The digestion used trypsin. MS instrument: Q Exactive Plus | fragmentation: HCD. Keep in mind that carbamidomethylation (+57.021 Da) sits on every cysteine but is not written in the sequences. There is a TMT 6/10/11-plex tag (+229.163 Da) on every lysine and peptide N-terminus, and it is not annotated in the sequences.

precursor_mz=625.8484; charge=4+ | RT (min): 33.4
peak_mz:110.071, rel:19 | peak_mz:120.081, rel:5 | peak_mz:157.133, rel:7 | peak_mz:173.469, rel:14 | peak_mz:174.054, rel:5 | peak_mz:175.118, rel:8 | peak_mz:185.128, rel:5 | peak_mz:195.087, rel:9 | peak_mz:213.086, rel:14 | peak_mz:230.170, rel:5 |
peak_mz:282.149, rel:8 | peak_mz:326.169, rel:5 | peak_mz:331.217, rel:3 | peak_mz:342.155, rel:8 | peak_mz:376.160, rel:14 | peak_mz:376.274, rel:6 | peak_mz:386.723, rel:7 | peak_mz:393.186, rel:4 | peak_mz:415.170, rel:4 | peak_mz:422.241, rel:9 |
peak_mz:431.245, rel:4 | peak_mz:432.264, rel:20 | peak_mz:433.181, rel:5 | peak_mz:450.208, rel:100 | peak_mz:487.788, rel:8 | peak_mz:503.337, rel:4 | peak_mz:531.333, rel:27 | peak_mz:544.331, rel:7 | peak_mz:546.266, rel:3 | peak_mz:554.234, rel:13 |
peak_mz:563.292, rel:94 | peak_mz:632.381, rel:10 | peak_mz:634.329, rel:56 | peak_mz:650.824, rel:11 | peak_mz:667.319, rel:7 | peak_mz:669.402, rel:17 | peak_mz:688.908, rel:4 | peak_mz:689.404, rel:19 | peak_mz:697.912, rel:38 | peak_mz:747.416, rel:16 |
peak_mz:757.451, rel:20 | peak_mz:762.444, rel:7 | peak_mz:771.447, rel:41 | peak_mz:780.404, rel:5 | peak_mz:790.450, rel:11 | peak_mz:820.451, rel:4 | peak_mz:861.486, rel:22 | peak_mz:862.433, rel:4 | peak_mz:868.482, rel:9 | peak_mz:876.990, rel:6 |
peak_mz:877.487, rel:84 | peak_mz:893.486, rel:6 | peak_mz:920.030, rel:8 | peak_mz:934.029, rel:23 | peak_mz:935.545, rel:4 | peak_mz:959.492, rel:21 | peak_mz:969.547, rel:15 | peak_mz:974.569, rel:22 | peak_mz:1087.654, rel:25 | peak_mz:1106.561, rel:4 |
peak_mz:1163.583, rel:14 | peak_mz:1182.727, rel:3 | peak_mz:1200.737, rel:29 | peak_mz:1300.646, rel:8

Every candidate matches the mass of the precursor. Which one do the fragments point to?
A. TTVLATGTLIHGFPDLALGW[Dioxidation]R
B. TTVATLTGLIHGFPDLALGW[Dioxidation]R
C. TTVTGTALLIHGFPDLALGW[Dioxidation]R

C, namely TTVTGTALLIHGFPDLALGW[Dioxidation]R. Matched b and y fragment ions: 25 for A, 25 for B and 30 for C.

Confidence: 0.90
Peak identities:
y3	450.21
y4	563.29
b15 2+	877.49
y5	634.33
b13 2+	771.45
b12 2+	697.91
b10	1200.74
b3	531.33
b9	1087.65
b16 2+	934.03
b7	861.49
b8	974.57
y8	959.49
b2	432.26
imm. H	110.07
b5	689.40
b11 2+	669.40
y6	747.42
b17 2+	969.55
int. PD	213.09
y10	1163.58
y2-NH3	376.16
b6	790.45
y11 2+	650.82
b4	632.38
b15-H2O 2+	868.48
int. HG	195.09
int. HGF	342.16
y1	175.12
y4 2+	282.15
y11	1300.65
int. AL-CO	157.13
b13-H2O 2+	762.44
y3-NH3	433.18
int. PDL	326.17
intact tag	230.17
imm. F	120.08
int. AL	185.13
a3	503.34
y14 2+	820.45
y2	393.19
b12-H2O 2+	688.91
y7	862.43
y9	1106.56
y4-NH3	546.27
b1	331.22
b10-H2O	1182.73